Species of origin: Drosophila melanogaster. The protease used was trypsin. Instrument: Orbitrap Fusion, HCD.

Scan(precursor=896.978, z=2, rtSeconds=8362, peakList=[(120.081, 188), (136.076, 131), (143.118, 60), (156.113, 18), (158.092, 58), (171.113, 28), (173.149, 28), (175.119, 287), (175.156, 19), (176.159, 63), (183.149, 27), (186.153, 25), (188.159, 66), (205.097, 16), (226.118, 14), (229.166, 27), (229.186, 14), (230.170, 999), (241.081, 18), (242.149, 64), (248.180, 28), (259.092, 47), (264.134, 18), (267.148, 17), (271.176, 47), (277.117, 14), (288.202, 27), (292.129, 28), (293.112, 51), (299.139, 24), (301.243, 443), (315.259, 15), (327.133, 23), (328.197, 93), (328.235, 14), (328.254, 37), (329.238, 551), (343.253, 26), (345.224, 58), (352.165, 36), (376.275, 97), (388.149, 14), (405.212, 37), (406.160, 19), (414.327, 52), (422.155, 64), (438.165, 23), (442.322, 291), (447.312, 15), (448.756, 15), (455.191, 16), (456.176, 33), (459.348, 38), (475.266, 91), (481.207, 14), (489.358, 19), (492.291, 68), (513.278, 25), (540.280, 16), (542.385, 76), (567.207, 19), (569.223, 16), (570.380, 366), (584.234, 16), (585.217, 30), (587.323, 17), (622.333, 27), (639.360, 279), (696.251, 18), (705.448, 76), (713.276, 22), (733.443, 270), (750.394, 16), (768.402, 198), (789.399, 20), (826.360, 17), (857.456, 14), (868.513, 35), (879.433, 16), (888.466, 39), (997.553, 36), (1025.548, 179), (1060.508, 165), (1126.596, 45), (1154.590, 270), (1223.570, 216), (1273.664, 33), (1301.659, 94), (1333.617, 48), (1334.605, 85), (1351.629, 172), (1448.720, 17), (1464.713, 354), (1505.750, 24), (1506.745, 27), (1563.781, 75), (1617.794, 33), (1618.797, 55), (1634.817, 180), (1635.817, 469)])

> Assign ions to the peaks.
175.119 y1 +R; 288.202 y2 +I; 345.224 y3 +G; 492.291 y4 +F; 639.360 y5 +F; 768.402 y6 +E; 1060.508 y8 +YE; 1223.570 y9 +Y; 1351.629 y10 +Q; 1464.713 y11 +L; 329.238 b1 +(+229.16)-V; 442.322 b2 +L; 570.380 b3 +Q; 733.443 b4 +Y; 1025.548 b6 +YE; 1154.590 b7 +E; 1301.659 b8 +F; 1448.720 b9 +F; 1505.750 b10 +G; 158.092 y1-NH3; 271.176 y2-NH3; 328.197 y3-NH3; 475.266 y4-NH3; 622.333 y5-NH3; 750.394 y6-H2O; 879.433 y7-H2O; 1333.617 y10-H2O; 1334.605 y10-NH3; 301.243 a1; 414.327 a2; 542.385 a3; 705.448 a4; 997.553 a6; 1126.596 a7; 1273.664 a8; 888.466 prec-NH3++; 143.118 GI-CO internal; 171.113 GI internal; 205.097 FG internal; 241.081 EE-H2O internal; 242.149 LQ internal; 259.092 EE internal; 264.134 QY-CO internal; 277.117 EF internal; 292.129 QY internal; 293.112 YE internal; 299.139 YY-CO internal; 327.133 YY internal; 352.165 FFG internal; 388.149 EEF-H2O internal; 405.212 LQY internal; 406.160 EEF internal; 422.155 YEE internal; 438.165 YYE-H2O internal; 455.191 QYY internal; 456.176 YYE internal; 481.207 EFFG internal; 569.223 YEEF internal; 584.234 QYYE internal; 585.217 YYEE internal; 120.081 imm(F); 136.076 imm(Y); 230.170 cleaved tag; 1506.745 b10 iso1

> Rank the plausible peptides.
(+229.16)-VLQYYEEFFGIR 99%

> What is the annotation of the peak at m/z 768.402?
Ion: y6. m/z: 768.402. Corresponds to the last 6 residues (EFFGIR), charge 1+.

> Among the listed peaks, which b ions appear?
b1, b2, b3, b4, b6, b7, b8, b9 and b10.

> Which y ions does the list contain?
y1, y2, y3, y4, y5, y6, y8, y9, y10 and y11.

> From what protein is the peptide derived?
Aminopeptidase (CG11955, Q95SR0), residues 273 to 284.